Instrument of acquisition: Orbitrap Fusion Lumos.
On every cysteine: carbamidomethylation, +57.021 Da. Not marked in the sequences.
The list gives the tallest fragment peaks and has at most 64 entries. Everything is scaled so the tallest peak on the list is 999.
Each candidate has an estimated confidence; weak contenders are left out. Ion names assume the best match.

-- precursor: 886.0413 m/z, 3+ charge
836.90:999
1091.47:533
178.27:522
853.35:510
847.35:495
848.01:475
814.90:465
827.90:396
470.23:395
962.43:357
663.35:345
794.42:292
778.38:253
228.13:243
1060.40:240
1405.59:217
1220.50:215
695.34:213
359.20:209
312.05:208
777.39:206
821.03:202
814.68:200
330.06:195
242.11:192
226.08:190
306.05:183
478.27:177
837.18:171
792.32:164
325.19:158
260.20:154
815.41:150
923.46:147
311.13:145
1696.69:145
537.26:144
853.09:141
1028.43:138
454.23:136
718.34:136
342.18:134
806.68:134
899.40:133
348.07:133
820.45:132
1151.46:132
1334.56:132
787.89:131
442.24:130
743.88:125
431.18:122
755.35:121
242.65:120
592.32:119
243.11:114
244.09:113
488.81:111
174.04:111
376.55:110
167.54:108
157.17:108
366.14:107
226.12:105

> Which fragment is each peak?
260.20 -> y2+, 478.27 -> y4+, 592.32 -> y5+, 663.35 -> y6+, 778.38 -> y7+, 1060.40 -> y9+, 228.13 -> b2+, 342.18 -> b3+, 470.23 -> b4+, 695.34 -> b6+, 794.42 -> b7+, 923.46 -> b8+, 962.43 -> y9-H3PO4+, 1091.47 -> y10-H3PO4+, 1220.50 -> y11-H3PO4+, 1334.56 -> y12-H3PO4+, 1405.59 -> y13-H3PO4+, 777.39 -> b7-NH3+, 442.24 -> a4+, 325.19 -> int PQV, 431.18 -> int ETEA, 454.23 -> int PQVE

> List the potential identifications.
LNNQPQVETEANEES(+79.97)DDANSMIK (confidence 99%)

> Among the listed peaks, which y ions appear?
y2, y4, y5, y6, y7 and y9.

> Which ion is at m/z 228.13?
Assignment for m/z 228.13: b2+, i.e. the first 2 residues (LN), charge 1+.